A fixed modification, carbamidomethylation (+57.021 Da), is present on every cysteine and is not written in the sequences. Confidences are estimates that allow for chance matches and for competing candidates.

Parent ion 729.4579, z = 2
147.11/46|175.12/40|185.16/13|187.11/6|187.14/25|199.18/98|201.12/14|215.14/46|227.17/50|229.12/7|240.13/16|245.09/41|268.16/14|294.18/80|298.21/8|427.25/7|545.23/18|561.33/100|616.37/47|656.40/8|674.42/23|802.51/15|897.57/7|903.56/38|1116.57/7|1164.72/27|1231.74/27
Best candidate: IIAEKTKIPAVFK, very high
Chemical formula: C70H120N16O17; Precursor mass error: -0.3 ppm; Cleavages seen: 9 of 12; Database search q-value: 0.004; Protein match: Beta-lactoglobulin (LGB, P02754); Species: Bos taurus; Order not fixed by the main ion series: P9-V11
Fragment matches: [(561.33, "y5"), (199.18, "a2"), (294.18, "y2"), (227.17, "b2"), (616.37, "y11++"), (147.11, "y1"), (903.56, "y8"), (1231.74, "y11"), (1164.72, "b11"), (674.42, "y6"), (802.51, "y7"), (268.16, "PAV internal"), (298.21, "b3"), (656.40, "b6"), (897.57, "b8"), (427.25, "b4")]

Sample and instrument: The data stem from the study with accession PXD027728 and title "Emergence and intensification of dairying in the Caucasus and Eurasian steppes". This sample is of Homo sapiens origin. The study examines ancient dental calculus proteomes from 45 individuals spanning the Neolithic to Greco-Roman periods in the Pontic-Caspian steppe and neighbouring regions. The aim is to trace the emergence and intensification of dairying among early steppe pastoralists, with extraction blanks processed alongside the samples. The proteins underwent trypsin digestion. MS/MS acquired on Q Exactive.